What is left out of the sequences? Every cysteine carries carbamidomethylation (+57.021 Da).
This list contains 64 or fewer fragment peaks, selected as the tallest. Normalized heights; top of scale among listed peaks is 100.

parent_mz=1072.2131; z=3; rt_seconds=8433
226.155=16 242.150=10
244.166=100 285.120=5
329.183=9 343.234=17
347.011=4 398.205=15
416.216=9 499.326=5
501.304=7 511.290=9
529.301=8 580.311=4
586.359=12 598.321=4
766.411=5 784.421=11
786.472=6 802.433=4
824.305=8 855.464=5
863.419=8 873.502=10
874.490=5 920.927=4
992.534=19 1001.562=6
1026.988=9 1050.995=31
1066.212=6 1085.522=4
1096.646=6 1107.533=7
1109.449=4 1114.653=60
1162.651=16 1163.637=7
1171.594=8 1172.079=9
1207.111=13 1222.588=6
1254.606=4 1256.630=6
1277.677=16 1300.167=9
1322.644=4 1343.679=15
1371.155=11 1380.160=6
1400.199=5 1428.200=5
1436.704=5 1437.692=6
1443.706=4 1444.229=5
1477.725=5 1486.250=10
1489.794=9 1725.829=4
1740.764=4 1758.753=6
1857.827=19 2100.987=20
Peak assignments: y2 +PK at 244.17 | y3 +V at 343.23 | y9 at 992.53 | y11 +GI at 1162.65 | y12 +D at 1277.68 | y15 +CCK at 1725.83 | y15++ at 863.42 | y16++ +D at 920.93 | y18 +PY at 2100.99 | y18++ at 1051.00 | y19++ +I at 1107.53 | y20++ +K at 1171.59 | y21++ +A at 1207.11 | y22++ +V at 1256.63 | y23++ +S at 1300.17 | y24++ +S at 1343.68 | y25++ +L at 1400.20 | y26++ +S at 1443.71 | b3 +GAL at 242.15 | b4 +S at 329.18 | b5 +S at 416.22 | b6 +L at 529.30 | b9 +SSV at 802.43 | b11 +AK at 1001.56 | b12 +I at 1114.65 | b15 +PYD at 1489.79 | b19++ at 1026.99 | b26++ at 1380.16 | b27++ +I at 1436.70 | b28++ +V at 1486.25 | y2-H2O at 226.16 | b5-H2O at 398.21 | b6-H2O at 511.29 | b7-H2O at 598.32 | b9-H2O at 784.42 | b10-H2O at 855.46 | b12-H2O at 1096.65 | b24-NH3++ at 1254.61 | b26-H2O++ at 1371.16 | b27-NH3++ at 1428.20 | b28-NH3++ at 1477.73 | a6 at 501.30 | precursor-H2O+++ at 1066.21 | int. PYDCCK at 824.31
Best hit: GALSSLSSVAKIPYDCCKDGISNTFSIVPK - 99%
Modifications: only the fixed ones | Formula: C140H228N36O46S2 | Calculated mass: 3213.6050 Da | Mass error: +3.9 ppm | Matched intensity: 81% | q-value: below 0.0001 | Protein match: Formate acetyltransferase (pflB, Q99WZ7) | Location: 638-667 | Precursor neutral mass: 3213.617 Da

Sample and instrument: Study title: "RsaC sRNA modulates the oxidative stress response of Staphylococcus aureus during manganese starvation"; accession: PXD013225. The biological material was derived from Staphylococcus aureus. Digestion was done with trypsin.